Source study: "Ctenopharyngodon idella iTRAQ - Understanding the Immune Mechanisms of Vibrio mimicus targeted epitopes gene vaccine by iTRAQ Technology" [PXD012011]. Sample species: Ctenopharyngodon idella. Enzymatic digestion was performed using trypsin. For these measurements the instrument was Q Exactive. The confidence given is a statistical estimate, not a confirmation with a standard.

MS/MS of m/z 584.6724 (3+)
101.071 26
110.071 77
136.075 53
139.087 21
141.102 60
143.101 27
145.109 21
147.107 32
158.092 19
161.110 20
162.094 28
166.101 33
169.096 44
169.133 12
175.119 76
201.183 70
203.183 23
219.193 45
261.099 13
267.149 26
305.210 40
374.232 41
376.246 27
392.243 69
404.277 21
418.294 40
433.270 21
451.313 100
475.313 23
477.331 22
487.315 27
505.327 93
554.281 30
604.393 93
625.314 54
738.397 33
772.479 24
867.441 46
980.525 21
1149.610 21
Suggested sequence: [iTRAQ8plex]-SIVPALEIANQHR [99%]
PTMs: an iTRAQ 8-plex tag on the N-terminus
Elemental formula: C70[13C]7H130N23[15N]O22
Error: -2.5 ppm
Matched intensity: 54%
Backbone bonds with an ion: 9 of 12
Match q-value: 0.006
Protein match: 60 kDa heat shock protein, mitochondrial (hsp60, E7D7N6)
Protein positions: 256-268
Organism: Ctenopharyngodon idella
Neutral mass: 1750.995 Da
Termini: one end was not made by the enzyme
Stretches of unproven order: P4-A5, N10-H12
Peak identities:
ion	m/z
imm. Q	101.071
imm. H	110.071
internal PA-CO	141.102
y1-NH3	158.092
internal PA	169.096
y1	175.119
tag ion	305.210
b1	392.243
a2	477.331
b2-H2O	487.315
b2	505.327
y4	554.281
b3	604.393
y5	625.314
y6	738.397
b5	772.479
y7	867.441
y8	980.525